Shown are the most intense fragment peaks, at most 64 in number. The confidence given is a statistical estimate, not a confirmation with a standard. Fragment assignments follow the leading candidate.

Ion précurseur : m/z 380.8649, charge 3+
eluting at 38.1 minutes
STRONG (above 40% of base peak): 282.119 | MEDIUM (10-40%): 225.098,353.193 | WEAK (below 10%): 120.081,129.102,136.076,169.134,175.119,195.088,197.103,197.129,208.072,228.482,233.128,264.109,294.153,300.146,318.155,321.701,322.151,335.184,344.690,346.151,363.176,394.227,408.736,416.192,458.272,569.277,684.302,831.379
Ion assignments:
y1 +R 175.119
y5 569.277
y6 +D 684.302
y7 +F 831.379
y7²⁺ 416.192
immonium F 120.081
Likeliest peptide: IPVFDAGHER
Probability: 0.90
Other possibilities: none in contention
Modifications: none
Elemental formula: C51H77N15O15
Precursor mass error: +0.4 ppm
Backbone bonds with an ion: 4 of 9
From protein: DNA methyltransferase 1-associated protein 1 (DMAP1, Q9NPF5)
Position in protein: 215-224
Protein's organism: Homo sapiens
Residues the ladder does not order: I1-V3, A6-E9

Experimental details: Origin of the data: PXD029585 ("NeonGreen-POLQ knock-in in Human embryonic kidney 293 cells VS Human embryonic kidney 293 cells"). Biological source: Homo sapiens. The sample: strain: HEK-293T; material: nuclear extract; extract: mNeonGreen-Trap immunoprecipitation. The protein sample was treated with trypsin for digestion. Mass spectrometer: Orbitrap Exploris 480. Fragmentation method: HCD.